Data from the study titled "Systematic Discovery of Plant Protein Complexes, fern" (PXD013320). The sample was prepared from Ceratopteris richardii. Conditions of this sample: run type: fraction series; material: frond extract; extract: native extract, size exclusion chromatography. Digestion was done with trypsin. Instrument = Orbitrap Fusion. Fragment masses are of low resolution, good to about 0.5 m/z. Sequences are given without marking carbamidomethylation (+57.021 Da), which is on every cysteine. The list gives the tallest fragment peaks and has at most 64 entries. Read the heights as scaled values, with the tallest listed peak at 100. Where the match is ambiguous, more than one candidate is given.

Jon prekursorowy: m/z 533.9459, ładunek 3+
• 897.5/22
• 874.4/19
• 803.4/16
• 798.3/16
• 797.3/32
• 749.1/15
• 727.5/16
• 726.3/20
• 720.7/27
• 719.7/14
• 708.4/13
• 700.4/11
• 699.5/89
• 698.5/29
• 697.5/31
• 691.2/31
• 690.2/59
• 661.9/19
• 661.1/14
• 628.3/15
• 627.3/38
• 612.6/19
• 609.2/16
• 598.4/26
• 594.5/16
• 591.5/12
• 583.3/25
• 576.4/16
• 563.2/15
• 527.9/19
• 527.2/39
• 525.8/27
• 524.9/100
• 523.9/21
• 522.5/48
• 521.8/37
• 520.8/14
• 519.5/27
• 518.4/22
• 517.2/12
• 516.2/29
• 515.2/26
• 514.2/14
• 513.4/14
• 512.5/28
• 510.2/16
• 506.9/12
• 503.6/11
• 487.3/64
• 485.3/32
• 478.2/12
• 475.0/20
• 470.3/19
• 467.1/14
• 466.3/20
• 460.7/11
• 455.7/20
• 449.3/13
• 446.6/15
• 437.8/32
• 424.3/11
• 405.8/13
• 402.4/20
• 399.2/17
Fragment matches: y6 576.4 | y7 +N 690.2 | y8 +I 803.4 | y8++ 402.4 | y9 +A 874.4 | y9++ 437.8 | y10++ +V 487.3 | y12++ +DV 594.5 | y14++ +PL 699.5 | b6 627.3 | b7 +V 726.3 | b8 +A 797.3 | b8++ 399.2 | b9++ +I 455.7 | b5-H2O 510.2 | b6-H2O 609.2 | b6 isotope 628.3 | y7 isotope 691.2 | b8 isotope 798.3
Proposed sequence: DSPLDVVAINDTGGVK - 99%
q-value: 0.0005; Observed mass: 1598.816 Da